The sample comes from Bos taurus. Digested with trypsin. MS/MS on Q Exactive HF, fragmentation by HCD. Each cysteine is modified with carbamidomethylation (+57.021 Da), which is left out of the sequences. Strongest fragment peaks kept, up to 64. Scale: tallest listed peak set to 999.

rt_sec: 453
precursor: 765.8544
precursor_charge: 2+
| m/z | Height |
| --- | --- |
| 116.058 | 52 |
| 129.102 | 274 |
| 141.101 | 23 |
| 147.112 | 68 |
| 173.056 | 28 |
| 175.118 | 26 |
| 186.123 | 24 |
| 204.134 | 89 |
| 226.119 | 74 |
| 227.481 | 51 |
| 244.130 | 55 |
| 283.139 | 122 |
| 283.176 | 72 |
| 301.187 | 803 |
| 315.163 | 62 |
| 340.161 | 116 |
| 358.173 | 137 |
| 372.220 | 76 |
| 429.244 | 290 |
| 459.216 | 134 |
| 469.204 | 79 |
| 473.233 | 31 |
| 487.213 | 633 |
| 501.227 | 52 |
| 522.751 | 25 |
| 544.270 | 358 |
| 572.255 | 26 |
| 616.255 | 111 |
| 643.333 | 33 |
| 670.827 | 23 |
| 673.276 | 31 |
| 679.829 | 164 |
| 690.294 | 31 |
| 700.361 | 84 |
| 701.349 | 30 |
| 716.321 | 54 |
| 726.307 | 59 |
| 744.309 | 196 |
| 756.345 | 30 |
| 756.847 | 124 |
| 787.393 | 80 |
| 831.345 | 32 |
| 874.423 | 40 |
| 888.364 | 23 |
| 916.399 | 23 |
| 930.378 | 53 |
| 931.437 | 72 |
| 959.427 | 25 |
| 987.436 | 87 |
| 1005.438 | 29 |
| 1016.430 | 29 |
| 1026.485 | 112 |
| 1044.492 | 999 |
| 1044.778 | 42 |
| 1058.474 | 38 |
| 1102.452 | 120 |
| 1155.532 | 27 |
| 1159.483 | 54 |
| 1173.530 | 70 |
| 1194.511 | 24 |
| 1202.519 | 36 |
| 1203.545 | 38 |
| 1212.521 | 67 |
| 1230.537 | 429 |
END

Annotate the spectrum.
{"147.112": "y1 +K", "204.134": "y2 +G", "301.187": "y3 +P", "372.220": "y4 +A", "429.244": "y5 +G", "544.270": "y6 +D", "643.333": "y7 +V", "700.361": "y8 +G", "787.393": "y9 +S", "874.423": "y10 +S", "931.437": "y11 +G", "1044.492": "y12 +P[+15.9949]", "522.751": "y12 2+", "1173.530": "y13 +E", "679.829": "y15 2+ +KG", "173.056": "b2 +GD", "358.173": "b4 +KG", "487.213": "b5 +E", "744.309": "b8 +P[+15.9949]GS", "831.345": "b9 +S", "888.364": "b10 +G", "987.436": "b11 +V", "1102.452": "b12 +D", "1159.483": "b13 +G", "129.102": "y1-H2O", "186.123": "y2-H2O", "283.176": "y3-H2O", "1026.485": "y12-H2O", "1155.532": "y13-H2O", "670.827": "y15-H2O 2+", "283.139": "b3-H2O", "340.161": "b4-H2O", "469.204": "b5-H2O", "726.307": "b8-H2O", "1212.521": "b14-H2O", "459.216": "a5", "716.321": "a8", "756.847": "precursor-H2O 2+", "226.119": "GAP internal", "244.130": "DK internal", "315.163": "KGE internal", "501.227": "P[+15.9949]GSSGV internal"}

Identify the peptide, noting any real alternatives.
GDKGEP[+15.9949]GSSGVDGAPGK (prob. 0.90)